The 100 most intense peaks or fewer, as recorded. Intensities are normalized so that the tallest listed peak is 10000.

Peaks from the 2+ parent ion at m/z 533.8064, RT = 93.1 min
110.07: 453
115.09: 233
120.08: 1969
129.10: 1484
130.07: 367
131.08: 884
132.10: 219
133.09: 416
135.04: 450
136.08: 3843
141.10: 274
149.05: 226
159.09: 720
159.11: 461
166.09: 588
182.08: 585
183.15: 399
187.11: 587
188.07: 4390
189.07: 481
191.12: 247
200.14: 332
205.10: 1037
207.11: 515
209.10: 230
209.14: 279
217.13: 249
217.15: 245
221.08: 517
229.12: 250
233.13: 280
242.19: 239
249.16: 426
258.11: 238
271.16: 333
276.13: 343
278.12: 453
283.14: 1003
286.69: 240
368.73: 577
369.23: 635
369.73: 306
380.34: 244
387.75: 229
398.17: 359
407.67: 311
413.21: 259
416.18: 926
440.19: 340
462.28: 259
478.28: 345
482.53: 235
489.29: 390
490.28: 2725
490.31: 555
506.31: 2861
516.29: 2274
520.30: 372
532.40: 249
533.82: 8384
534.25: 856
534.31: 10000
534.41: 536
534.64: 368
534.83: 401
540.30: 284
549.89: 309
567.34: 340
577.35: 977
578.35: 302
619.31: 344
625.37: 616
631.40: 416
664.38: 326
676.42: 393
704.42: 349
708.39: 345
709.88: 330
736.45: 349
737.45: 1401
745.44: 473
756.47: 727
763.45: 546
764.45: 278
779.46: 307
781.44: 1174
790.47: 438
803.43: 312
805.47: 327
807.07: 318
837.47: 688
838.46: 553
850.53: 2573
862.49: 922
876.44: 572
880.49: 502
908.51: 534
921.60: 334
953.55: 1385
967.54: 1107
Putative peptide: VSVGIAHVVW (0.90)
Mods: none; Precursor error: +1.1 ppm; Share of listed intensity explained: 9%; Bond coverage: 7 of 9; Source protein: Homeodomain-interacting protein kinase 3 (HIPK3, Q9H422); Protein's organism: Homo sapiens; Observed mass: 1065.598 Da; Residues the ladder does not order: G4-A6
Fragment matches:
- y1, 205.10
- y4, 540.30
- y7, 781.44
- y9, 967.54
- b2, 187.11
- b7, 664.38
- b8, 763.45
- b8-H2O, 745.44
- a2, 159.11
- Imm-H, 110.07
- Imm-W, 159.09
- b8 13C, 764.45

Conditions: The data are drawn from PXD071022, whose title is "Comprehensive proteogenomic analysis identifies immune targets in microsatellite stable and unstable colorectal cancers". Material from Homo sapiens was analysed. Digestion protocol: none (no protease). Data were collected on Orbitrap Ascend.